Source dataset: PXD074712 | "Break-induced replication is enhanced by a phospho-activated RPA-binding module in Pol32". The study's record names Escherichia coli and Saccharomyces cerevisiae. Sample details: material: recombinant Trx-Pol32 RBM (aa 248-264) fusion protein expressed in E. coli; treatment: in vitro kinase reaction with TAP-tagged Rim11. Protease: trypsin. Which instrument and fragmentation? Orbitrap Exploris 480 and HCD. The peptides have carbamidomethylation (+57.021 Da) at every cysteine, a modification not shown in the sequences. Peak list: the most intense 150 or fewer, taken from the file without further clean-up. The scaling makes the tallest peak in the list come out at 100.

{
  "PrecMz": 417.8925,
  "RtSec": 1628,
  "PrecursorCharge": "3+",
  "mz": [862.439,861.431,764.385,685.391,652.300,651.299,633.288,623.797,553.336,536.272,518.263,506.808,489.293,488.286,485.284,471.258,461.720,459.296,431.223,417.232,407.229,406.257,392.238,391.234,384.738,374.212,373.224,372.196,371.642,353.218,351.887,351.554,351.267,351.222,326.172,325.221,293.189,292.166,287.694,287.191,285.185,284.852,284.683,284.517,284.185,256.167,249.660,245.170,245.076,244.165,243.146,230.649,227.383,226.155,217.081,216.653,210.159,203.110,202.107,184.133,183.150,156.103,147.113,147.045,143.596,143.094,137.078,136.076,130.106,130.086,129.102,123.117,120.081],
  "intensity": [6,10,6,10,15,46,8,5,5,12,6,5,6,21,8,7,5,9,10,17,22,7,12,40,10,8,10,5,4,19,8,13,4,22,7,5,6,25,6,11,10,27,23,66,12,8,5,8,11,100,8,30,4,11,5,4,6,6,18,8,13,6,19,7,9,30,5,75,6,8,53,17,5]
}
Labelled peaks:
147.113 → y1
244.165 → y2
407.229 → y3
536.272 → y4
651.299 → y5
764.385 → y6
861.431 → y7
431.223 → y7++
292.166 → b2
391.234 → b3
488.286 → b4
129.102 → y1-H2O
130.086 → y1-NH3
226.155 → y2-H2O
518.263 → y4-H2O
633.288 → y5-H2O
373.224 → b3-H2O
471.258 → b4-NH3
217.081 → internal DE-CO
245.076 → internal DE
325.221 → internal KVP
326.172 → internal PLD
136.076 → imm. Y
130.106 → y1-H2O isotope
137.078 → imm. Y isotope
245.170 → y2 isotope
392.238 → b3 isotope
489.293 → b4 isotope
652.300 → y5 isotope
862.439 → y7 isotope
Plausible peptides:
* YKVPLDEYPK (prob. 99%)
Modifications: none; Formula: C60H90N12O17; Intensity explained: 53%; Cleavages seen: 8 of 9; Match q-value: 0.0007; From protein: Alpha-galactosidase (melA, P06720); Organism: Escherichia coli; Observed mass: 1250.656 Da; Stretches of unproven order: Y1-K2